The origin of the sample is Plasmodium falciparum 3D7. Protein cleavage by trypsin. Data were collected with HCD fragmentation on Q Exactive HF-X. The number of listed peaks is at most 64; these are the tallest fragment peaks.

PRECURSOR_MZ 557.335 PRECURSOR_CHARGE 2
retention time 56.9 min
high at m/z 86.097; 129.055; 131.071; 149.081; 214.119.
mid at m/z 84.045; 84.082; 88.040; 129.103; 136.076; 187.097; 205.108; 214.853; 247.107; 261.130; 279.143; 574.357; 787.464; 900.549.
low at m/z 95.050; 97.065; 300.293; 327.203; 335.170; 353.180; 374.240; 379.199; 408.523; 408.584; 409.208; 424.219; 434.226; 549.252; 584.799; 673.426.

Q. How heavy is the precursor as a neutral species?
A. Evaluating 2 × (m/z − 1.00728) gives 1112.655 Da.

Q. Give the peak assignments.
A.
y3 374.240
y5 574.357
y6 673.426
y7 787.464
y8 900.549
b2 214.119
b3 327.203
y1-H2O 129.103
b4-NH3 424.219
imm. K-NH3 84.082
imm. L/I 86.097

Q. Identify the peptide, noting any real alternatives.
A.
* VNLNVSILNK (prob. 99%)

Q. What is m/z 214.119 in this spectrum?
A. Peak at m/z 214.119, assigned b2: the first 2 residues (VN), charge 1+.

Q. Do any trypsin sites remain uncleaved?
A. No missed cleavages.